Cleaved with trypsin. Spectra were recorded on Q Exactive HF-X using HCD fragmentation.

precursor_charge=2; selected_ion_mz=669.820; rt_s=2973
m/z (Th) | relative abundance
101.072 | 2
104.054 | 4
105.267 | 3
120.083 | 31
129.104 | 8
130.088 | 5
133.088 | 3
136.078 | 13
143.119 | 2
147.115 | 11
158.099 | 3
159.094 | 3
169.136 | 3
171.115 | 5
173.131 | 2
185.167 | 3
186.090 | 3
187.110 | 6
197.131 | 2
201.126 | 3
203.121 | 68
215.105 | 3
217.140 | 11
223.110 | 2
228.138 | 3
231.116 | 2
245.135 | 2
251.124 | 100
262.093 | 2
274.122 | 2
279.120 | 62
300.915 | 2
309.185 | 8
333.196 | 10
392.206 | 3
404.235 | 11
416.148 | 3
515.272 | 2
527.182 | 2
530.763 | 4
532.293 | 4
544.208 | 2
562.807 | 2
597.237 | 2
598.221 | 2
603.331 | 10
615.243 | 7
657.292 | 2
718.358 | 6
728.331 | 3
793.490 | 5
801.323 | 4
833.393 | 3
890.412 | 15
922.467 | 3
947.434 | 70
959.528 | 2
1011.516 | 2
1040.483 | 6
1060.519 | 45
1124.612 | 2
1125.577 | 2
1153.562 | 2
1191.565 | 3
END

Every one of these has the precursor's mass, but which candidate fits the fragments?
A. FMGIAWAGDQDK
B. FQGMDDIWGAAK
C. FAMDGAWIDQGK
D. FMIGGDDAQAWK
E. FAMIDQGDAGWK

Chosen: D (FMIGGDDAQAWK). Count the b and y ions that match: 6 for A, 3 for B, 2 for C, 14 for D and 3 for E.

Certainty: confident
Fragment assignments: 251.124 [a(2)+], 947.434 [y(9)+], 279.120 [b(2)+], 1060.519 [y(10)+], 120.083 [imm F], 890.412 [y(8)+], 147.115 [y(1)+], 404.235 [y(3)+], 217.140 [internal MI-CO], 603.331 [y(5)+], 333.196 [y(2)+], 129.104 [y(1)-H2O+], 718.358 [y(6)+], 171.115 [internal IG], 130.088 [y(1)-NH3+], 532.293 [y(4)+], 530.763 [y(10)++], 104.054 [imm M], 1191.565 [y(11)+], 833.393 [y(7)+], 228.138 [internal IGG], 392.206 [b(3)+], 159.094 [imm W], 245.135 [internal MI], 515.272 [y(4)-NH3+], 101.072 [imm Q], 143.119 [internal IG-CO]